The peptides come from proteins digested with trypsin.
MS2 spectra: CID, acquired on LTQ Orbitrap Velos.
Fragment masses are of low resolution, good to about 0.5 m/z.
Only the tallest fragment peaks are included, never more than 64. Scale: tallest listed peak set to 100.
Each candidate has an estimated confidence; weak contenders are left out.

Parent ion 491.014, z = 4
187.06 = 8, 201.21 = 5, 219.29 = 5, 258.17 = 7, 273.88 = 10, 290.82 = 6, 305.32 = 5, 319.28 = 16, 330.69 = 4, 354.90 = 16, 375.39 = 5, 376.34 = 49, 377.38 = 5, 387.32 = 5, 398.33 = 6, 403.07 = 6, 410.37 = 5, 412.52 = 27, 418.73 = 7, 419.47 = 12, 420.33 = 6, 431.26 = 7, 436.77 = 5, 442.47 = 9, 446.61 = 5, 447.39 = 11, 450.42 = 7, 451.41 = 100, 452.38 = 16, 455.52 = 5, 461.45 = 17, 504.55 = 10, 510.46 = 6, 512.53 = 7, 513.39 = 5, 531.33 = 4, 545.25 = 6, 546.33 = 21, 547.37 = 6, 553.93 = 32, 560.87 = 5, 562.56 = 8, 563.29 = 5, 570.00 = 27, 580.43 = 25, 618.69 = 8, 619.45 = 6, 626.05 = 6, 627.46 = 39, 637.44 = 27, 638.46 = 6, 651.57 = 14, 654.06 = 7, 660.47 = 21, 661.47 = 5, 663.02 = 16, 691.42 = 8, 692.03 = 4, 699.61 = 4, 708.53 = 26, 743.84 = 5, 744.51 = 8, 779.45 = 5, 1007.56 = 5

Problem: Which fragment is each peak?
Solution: 273.88: b(3)++ | 290.82: y(2)++ | 319.28: y(3)++ | 354.90: y(4)++ | 376.34: b(1) | 377.38: b(1) isotope | 412.52: b(5)++ | 419.47: y(5)++ | 447.39: a(2) | 451.41: y(1) | 452.38: y(1) isotope | 504.55: b(7)-H2O++ | 512.53: y(7)++ | 546.33: b(3) | 547.37: b(3) isotope | 553.93: b(8)-H2O++ | 570.00: y(8)++ | 580.43: y(2) | 627.46: b(9)++ | 637.44: y(3) | 638.46: y(3) isotope | 651.57: y(9)++ | 660.47: b(4) | 661.47: b(4) isotope | 663.02: b(10)++ | 691.42: b(11)++ or y(4)-NH3 | 708.53: y(4) | 743.84: y(11)++ | 1007.56: b(7)-H2O

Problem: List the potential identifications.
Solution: [iTRAQ8plex]-AVANYDSVEAGEK[iTRAQ8plex]
Chance of being right: 99%
Could also be: nothing close